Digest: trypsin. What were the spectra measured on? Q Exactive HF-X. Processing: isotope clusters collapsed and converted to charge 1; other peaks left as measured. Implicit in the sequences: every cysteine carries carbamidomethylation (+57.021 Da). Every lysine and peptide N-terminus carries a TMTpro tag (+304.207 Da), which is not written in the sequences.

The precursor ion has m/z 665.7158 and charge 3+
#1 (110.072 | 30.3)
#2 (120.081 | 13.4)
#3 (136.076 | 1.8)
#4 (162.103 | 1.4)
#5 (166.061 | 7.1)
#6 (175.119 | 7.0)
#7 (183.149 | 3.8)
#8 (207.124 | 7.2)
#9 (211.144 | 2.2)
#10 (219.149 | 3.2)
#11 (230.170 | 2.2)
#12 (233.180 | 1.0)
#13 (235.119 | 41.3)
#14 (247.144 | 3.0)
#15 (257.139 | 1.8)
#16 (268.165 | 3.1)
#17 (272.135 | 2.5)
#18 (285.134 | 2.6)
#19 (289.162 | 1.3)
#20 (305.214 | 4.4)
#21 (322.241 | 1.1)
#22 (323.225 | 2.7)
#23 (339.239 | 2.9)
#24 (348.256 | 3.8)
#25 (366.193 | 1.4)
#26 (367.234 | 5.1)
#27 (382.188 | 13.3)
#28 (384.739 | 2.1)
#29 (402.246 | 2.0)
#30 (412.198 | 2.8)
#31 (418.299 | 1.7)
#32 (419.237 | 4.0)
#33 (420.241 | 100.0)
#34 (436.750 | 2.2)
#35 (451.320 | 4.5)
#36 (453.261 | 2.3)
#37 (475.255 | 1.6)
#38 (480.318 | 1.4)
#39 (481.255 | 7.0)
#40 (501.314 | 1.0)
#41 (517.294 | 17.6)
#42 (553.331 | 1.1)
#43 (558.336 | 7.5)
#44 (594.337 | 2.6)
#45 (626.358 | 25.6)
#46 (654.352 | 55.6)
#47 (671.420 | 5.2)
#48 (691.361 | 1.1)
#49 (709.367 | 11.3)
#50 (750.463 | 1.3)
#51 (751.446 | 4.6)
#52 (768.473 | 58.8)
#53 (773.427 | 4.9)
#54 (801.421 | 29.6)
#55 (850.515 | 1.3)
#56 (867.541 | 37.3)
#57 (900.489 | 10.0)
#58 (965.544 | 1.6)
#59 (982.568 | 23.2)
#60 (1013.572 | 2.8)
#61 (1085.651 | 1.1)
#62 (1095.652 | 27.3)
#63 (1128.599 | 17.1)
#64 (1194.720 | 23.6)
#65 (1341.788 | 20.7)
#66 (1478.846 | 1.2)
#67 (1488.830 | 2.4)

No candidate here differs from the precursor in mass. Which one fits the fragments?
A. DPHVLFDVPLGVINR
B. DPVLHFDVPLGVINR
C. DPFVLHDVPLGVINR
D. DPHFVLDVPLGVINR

Choose D, DPHFVLDVPLGVINR. The b and y ion matches total 17 for A, 15 for B, 15 for C and 21 for D.

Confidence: secure, 99%
Explained peaks: y1 175.119 | y2 289.162 | y3 402.246 | y4 501.314 | y5 558.336 | y6 671.420 | y7 768.473 | y7(2+) 384.739 | y8 867.541 | y9 982.568 | y10 1095.652 | y11 1194.720 | y12 1341.788 | y13 1478.846 | b1 420.241 | b2 517.294 | b3 654.352 | b4 801.421 | b5 900.489 | b6 1013.572 | b7 1128.599 | y2-NH3 272.135 | y7-NH3 751.446 | y8-NH3 850.515 | y9-NH3 965.544 | a3 626.358 | a4 773.427 | internal PL-CO 183.149 | internal PH-CO 207.124 | internal PL 211.144 | internal FV-CO 219.149 | internal PH 235.119 | internal FV 247.144 | internal HF-CO 257.139 | internal PLG 268.165 | internal HF 285.134 | internal VPLG 367.234 | internal PHF 382.188 | internal FVLD 475.255 | internal PLGVI 480.318 | internal PHFV 481.255 | internal PHFVL 594.337 | internal PHFVLD 709.367 | imm(H) 110.072 | imm(F) 120.081 | intact tag 305.214